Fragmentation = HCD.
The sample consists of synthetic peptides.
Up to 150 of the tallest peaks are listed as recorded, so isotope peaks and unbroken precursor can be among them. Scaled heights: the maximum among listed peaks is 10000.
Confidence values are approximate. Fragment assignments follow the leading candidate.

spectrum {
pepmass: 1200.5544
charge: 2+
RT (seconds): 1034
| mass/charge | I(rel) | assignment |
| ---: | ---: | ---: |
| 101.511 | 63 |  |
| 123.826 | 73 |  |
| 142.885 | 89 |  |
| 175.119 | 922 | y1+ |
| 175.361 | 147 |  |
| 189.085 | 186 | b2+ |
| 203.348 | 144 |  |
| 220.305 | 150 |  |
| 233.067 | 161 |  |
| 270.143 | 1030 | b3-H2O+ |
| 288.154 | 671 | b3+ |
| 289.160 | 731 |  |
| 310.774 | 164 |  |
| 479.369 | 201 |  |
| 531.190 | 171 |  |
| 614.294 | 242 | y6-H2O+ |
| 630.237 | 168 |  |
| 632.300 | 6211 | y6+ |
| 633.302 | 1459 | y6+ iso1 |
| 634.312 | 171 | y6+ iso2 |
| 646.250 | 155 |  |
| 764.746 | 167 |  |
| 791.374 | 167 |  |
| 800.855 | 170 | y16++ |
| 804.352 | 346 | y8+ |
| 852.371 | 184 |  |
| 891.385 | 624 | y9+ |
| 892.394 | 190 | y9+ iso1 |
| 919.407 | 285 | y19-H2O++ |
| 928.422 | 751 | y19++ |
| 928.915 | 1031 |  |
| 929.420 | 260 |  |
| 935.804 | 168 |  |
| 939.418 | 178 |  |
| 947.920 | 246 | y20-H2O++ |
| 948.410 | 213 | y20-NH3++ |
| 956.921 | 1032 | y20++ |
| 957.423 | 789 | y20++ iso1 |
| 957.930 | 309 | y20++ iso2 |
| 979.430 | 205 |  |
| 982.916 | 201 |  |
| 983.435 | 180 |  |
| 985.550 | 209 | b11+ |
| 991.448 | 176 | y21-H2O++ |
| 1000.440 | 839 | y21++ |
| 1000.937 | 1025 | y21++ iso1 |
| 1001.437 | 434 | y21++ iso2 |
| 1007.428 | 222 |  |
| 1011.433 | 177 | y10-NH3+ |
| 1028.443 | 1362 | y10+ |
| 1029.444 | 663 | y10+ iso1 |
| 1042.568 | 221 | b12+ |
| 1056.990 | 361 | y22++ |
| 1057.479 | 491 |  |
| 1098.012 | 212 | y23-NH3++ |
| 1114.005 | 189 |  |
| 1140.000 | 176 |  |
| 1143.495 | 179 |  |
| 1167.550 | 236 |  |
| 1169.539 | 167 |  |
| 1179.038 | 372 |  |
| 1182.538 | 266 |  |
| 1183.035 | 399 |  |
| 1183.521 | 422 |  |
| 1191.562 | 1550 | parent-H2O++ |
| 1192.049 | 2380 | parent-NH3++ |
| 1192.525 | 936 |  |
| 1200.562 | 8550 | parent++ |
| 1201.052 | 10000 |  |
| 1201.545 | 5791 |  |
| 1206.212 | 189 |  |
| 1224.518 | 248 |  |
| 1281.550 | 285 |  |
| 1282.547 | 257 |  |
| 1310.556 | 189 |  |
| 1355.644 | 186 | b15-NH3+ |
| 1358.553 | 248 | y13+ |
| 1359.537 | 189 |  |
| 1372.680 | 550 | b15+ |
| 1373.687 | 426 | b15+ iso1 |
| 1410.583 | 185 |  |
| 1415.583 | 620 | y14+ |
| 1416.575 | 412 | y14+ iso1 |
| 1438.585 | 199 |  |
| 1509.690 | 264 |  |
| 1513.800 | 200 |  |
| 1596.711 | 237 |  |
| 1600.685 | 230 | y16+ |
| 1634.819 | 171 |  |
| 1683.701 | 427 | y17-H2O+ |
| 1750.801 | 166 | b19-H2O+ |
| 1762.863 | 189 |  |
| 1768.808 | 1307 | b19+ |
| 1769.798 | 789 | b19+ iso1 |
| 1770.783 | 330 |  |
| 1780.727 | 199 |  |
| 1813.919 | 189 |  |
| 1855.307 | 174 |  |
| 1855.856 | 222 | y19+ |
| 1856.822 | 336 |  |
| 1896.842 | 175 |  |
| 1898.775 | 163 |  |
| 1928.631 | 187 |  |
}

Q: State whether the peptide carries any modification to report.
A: Modifications to report: none.

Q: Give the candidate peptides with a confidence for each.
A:
  STVISGPGTGKGSQDHSGDPTSGDR: 99%

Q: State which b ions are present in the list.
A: b2, b3, b11, b12, b15 and b19.

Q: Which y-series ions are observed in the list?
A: y1, y6, y8, y9, y10, y13, y14, y16, y19, y20, y21 and y22.